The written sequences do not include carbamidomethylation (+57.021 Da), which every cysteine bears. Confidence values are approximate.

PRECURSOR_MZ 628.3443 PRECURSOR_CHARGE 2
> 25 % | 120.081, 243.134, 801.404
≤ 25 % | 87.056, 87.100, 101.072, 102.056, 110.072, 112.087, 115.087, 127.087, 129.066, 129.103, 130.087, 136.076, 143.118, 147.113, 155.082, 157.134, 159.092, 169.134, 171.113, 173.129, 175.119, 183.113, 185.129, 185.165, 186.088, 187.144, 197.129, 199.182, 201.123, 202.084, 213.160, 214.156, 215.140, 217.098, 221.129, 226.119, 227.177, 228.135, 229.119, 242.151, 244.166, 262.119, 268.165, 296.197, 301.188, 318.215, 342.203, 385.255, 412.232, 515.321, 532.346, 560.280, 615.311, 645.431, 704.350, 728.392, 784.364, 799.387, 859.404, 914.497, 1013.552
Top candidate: IEVLPGALQCR (99%)
Modifications: only the fixed ones | Chemical formula: C54H94N16O16S | Calculated monoisotopic mass: 1254.6754 Da | Mass error: -1.1 ppm | Explained intensity: 59% | Measured neutral mass: 1254.674 Da
Marked peaks:
- y7, 801.404
- b2, 243.134
- b3, 342.203
- internal PG-CO, 127.087
- y1, 175.119
- a2, 215.140
- internal VL-CO, 185.165
- imm. Q, 101.072
- y9, 1013.552
- y6, 704.350
- y8, 914.497
- internal EV-CO, 201.123
- imm. E, 102.056
- internal VL, 213.160
- internal PGA, 226.119
- internal EV, 229.119
- internal LQ, 242.151
- internal GA, 129.066
- internal LPG, 268.165
- internal AL-CO, 157.134
- internal LQ-CO, 214.156
- internal AL, 185.129
- internal PG, 155.082
- imm. R-NH3, 112.087

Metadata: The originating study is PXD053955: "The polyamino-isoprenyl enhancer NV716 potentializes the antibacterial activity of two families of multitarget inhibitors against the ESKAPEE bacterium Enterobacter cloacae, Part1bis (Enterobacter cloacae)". Biological source: Enterobacter cloacae. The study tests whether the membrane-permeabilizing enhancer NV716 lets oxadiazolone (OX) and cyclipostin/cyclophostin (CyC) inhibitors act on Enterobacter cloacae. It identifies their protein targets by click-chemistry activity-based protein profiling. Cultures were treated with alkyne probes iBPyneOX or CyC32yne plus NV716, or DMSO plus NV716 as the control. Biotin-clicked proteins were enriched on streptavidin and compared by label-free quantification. Experimental condition: strain: ATCC 23355; material: cell lysate; extract: streptavidin enrichment of click-labelled proteins. The protease here was trypsin. The mass spectrometer used for acquisition was Q Exactive Plus. Where isotope peaks gave a fragment's charge, it was converted to its singly charged m/z.